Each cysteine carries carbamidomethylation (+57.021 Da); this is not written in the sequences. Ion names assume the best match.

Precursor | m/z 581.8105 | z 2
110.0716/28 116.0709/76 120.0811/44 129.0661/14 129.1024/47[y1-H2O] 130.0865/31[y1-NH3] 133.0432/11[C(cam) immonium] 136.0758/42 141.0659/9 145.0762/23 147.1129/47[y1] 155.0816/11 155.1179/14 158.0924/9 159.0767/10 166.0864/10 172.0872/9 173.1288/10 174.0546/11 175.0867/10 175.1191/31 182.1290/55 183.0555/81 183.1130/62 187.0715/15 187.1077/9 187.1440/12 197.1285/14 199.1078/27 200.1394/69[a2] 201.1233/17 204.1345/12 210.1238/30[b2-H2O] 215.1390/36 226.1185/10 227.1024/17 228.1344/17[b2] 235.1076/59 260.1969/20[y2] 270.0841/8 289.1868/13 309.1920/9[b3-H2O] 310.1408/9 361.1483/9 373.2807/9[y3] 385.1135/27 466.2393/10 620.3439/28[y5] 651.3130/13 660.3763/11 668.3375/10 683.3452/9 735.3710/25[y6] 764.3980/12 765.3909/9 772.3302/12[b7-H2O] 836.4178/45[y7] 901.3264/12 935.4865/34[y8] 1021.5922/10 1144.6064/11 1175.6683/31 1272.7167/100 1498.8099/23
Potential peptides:
#1 QVVTN(deam)SCLLK [99%]
Elemental formula: C49H87N13O17S; Monoisotopic mass: 1161.6064 Da; Intensity explained: 28%; Bonds covered: 7 of 9; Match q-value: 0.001

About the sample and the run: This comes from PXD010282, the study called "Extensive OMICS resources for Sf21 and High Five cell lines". Species in the dataset: Spodoptera frugiperda and Trichoplusia ni. Recorded for this sample: strain: Sf21; material: cells; extract: tryptic peptides, high pH reversed-phase prefractionated; method: MaxQuant Andromeda peak list, HCD FTMS. Enzyme used for proteolysis: trypsin. Fragments with a clear isotope pattern were recalculated as singly charged ions.